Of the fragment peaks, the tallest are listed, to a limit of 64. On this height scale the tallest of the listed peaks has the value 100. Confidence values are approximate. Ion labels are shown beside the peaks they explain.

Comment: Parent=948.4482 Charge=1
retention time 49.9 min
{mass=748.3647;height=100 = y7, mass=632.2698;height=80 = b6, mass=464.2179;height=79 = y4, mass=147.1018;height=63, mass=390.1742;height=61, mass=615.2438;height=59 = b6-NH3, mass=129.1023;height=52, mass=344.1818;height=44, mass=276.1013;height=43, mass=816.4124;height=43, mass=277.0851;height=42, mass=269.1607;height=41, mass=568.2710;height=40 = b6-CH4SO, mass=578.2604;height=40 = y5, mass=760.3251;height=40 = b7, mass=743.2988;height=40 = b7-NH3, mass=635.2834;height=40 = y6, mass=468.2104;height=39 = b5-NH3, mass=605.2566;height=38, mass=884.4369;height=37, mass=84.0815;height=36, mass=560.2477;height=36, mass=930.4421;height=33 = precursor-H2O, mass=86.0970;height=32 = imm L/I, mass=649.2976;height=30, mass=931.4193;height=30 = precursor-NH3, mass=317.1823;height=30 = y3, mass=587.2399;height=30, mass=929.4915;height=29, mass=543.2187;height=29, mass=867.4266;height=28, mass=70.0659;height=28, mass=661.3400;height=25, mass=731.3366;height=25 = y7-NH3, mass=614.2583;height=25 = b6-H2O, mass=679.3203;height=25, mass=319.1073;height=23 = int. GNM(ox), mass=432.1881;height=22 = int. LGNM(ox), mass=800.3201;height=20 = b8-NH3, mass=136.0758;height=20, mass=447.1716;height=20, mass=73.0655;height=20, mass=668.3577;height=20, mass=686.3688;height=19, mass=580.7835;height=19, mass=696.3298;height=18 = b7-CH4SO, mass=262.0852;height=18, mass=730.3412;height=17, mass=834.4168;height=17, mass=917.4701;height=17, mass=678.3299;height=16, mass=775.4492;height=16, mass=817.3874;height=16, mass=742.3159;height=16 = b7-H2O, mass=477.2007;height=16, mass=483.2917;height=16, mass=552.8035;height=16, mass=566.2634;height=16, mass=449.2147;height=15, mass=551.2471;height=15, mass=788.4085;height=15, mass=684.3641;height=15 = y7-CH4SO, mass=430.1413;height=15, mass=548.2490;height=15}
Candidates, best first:
- AELGNM(ox)QGL | 0.99
Formula: C38H65N11O15S
Precursor error: +2.8 ppm
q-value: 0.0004
Organism: Homo sapiens
Order taken from the database: A1-E2, G8-L9

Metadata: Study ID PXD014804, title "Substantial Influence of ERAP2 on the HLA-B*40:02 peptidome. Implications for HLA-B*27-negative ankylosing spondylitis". The specimen is from Homo sapiens. Sample conditions: strain: HMy2.C1R transfected with HLA-B*40:02; material: B lymphoblastoid cells; extract: HLA class I-bound peptides (W6/32 immunoaffinity, acid elution). Digestion: none; peptides measured without protease treatment. The instrument was Q Exactive, and the fragmentation method was HCD.